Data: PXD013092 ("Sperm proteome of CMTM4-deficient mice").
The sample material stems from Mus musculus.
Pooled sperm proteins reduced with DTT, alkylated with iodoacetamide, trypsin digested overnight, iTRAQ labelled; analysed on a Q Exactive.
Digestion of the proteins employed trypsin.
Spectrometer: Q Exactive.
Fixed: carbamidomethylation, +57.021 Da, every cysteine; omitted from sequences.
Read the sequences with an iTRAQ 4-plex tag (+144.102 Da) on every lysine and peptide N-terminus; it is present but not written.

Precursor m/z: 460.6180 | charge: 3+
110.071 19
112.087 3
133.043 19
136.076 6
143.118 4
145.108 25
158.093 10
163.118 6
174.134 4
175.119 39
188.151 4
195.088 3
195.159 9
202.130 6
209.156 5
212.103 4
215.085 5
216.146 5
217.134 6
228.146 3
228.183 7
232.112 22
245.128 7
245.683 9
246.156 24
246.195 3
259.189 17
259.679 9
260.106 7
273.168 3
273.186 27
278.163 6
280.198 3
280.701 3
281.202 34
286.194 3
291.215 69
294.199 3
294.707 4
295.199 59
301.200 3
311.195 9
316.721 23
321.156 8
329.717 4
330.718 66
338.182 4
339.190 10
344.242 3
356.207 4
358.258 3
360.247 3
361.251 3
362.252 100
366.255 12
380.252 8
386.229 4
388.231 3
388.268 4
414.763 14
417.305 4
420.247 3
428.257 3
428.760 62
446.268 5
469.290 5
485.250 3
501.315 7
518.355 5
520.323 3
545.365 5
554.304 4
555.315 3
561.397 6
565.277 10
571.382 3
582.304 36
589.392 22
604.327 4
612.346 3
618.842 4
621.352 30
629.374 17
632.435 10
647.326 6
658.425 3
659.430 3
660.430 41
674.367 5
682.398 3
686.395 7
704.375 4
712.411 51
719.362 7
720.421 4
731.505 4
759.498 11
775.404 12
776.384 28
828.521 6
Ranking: {"KTAAVCVAK": "99%"}
Formula: C52[13C]9H110N15[15N]3O15S
Calculated monoisotopic mass: 1378.8332 Da
Explained intensity: 41%
Bond coverage: 7 of 8
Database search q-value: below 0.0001
Interpreted peaks: 362.25 y2; 291.22 y1; 330.72 b4++; 295.20 b3++; 660.43 b4; 621.35 y4; 145.11 cleaved tag; 589.39 b3; 133.04 imm C(cam); 759.50 b5; 632.44 a4; 259.68 b2++; 380.25 b5++; 561.40 a3; 518.36 b2; 209.16 b1++; 720.42 y5; 731.51 a5; 604.33 y4-NH3; 417.31 b1; 286.19 b3-H2O++; 344.24 y2-H2O; 571.38 b3-H2O